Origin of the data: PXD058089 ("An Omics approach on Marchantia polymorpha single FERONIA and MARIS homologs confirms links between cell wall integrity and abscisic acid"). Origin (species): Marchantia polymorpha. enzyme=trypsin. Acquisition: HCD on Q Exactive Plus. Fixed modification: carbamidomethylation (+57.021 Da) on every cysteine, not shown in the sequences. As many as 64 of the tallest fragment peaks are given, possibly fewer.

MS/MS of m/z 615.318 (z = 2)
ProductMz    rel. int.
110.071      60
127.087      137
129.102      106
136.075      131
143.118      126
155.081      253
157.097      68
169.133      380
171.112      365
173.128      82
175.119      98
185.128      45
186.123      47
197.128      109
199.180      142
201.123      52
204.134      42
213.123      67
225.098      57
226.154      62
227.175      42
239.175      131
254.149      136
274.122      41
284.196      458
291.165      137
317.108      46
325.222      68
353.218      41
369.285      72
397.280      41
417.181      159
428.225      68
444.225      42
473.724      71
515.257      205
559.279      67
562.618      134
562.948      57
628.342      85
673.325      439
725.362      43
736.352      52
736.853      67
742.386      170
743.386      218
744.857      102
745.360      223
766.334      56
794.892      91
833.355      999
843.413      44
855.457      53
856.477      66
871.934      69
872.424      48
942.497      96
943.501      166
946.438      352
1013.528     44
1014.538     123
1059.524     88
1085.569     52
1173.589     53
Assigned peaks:
mz,ion
175.12,y1
559.28,y5
673.33,y7
833.36,y8
417.18,y8++
946.44,y9
473.72,y9++
1059.52,y10
171.11,b2
284.20,b3
397.28,b4
143.12,a2
369.29,a4
127.09,internal-GP-CO
155.08,internal-GP
185.13,internal-AL
199.18,internal-LI-CO
227.18,internal-LI
274.12,internal-IC
444.23,internal-LICG
Ranked matches: {"VALICGGPSAER": 0.99}
Mods: only the fixed ones; Share of listed intensity explained: 49%; Bonds covered: 6 of 11; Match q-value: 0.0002; Residues the ladder does not order: V1-A2, P8-E11
Probable second peptide in the scan: VGPVSNDSAASLNISHSGK (3+), giving b2 157.10, y2 204.13, b3 254.15, y3 291.17, b4 353.22, y4 428.23, y5 515.26, y6 628.34, y7 742.39, y9 942.50, y10 1013.53